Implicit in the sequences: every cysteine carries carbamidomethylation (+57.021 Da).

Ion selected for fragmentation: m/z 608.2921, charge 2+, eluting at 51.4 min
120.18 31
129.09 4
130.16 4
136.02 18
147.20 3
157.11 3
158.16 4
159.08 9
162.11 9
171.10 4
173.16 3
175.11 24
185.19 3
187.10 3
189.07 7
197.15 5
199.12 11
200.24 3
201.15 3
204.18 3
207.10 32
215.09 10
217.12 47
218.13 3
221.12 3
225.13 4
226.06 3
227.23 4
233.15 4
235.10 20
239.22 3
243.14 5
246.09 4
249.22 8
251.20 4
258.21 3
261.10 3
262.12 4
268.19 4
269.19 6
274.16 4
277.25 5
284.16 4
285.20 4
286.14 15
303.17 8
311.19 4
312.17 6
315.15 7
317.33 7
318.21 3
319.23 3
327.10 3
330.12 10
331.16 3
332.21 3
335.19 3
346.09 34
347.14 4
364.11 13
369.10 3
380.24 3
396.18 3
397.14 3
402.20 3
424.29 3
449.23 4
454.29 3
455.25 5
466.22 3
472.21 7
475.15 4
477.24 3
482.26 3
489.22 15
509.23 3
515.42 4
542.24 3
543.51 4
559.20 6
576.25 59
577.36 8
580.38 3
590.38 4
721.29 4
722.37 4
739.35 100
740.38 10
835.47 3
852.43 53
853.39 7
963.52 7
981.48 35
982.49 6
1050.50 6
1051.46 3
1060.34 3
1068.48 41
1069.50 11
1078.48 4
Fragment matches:
175.11  y1
303.17  y2
489.22  y3
576.25  y4
739.35  y5
852.43  y6
981.48  y7
1068.48  y8
235.10  b2
364.11  b3
477.24  b4
157.11  y1-H2O
286.14  y2-NH3
472.21  y3-NH3
559.20  y4-NH3
721.29  y5-H2O
963.52  y7-H2O
1050.50  y8-H2O
217.12  b2-H2O
346.09  b3-H2O
207.10  a2
449.23  a4
136.02  immonium Y
159.08  immonium W
577.36  y4 13C
740.38  y5 13C
853.39  y6 13C
982.49  y7 13C
1069.50  y8 13C
Hits:
* FSELYSWQR (99%)
Formula: C57H78N14O16; Monoisotopic mass: 1214.5720 Da; Explained intensity: 66%; Protein's organism: Homo sapiens

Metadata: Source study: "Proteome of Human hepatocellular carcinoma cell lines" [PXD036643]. Organism of origin: Homo sapiens. Conditions of this sample: run type: fraction series; strain: HCCLM3; material: cultured cells; health: hepatocellular carcinoma; medium: DMEM with 10% fetal bovine serum; extract: whole-cell lysate tryptic peptides, high-pH reversed-phase fractionated; fraction: 5. For digestion, trypsin was used. Peptides were fragmented with HCD and the spectra were recorded on Q Exactive HF. Fragment m/z values are accurate only to about 0.5.